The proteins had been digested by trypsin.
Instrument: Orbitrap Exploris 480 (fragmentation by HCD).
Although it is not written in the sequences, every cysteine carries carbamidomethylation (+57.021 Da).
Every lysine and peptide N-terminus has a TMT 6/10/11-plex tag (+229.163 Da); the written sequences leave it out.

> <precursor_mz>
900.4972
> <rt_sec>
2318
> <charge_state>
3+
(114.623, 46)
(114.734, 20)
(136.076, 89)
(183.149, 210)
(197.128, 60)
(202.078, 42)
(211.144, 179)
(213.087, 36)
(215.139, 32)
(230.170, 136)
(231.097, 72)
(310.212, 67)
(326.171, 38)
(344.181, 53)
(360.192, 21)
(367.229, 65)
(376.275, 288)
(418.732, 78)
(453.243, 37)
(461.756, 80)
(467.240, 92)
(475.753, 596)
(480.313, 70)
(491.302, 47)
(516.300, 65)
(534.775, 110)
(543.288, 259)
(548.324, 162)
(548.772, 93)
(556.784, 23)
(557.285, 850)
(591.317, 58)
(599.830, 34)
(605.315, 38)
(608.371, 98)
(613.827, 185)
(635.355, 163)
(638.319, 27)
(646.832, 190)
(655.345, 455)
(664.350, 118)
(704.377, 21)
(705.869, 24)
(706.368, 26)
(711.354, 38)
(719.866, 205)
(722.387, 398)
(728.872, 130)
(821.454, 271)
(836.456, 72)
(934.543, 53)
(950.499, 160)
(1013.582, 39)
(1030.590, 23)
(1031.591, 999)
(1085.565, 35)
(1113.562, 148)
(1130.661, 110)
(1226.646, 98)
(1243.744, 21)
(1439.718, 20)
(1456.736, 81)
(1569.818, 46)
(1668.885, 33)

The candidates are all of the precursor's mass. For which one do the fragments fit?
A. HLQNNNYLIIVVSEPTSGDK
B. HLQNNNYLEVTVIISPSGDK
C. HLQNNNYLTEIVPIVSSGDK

C fits best. Matched b and y ions per candidate: 15 for A, 15 for B and 27 for C.

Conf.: 99%
Peak labels: y8 1031.591 | b7^2 557.285 | b6^2 475.753 | b9-H2O^2 655.345 | y5 722.387 | y1 376.275 | y6 821.454 | PI-CO internal 183.149 | b10-H2O^2 719.866 | b8^2 613.827 | PI internal 211.144 | y4 635.355 | y3 548.324 | b6 950.499 | b7 1113.562 | whole tag 230.170 | b10^2 728.872 | b9^2 664.350 | y9 1130.661 | b3 608.371 | b8 1226.646 | b7-NH3^2 548.772 | b6-NH3^2 467.240 | imm Y 136.076 | b10 1456.736 | b5^2 418.732 | TE internal 231.097 | b5 836.456 | b2 480.313 | IVP internal 310.212 | y8^2 516.300 | b1 367.229 | VP internal 197.128 | LTE internal 344.181 | y7 934.543 | y2 491.302 | b11 1569.818 | y8-H2O 1013.582 | LTE-H2O internal 326.171 | b8-NH3^2 605.315 | TE-H2O internal 213.087 | a7 1085.565 | b12 1668.885 | LT internal 215.139 | y5-H2O 704.377 | y10 1243.744 | b10-NH3 1439.718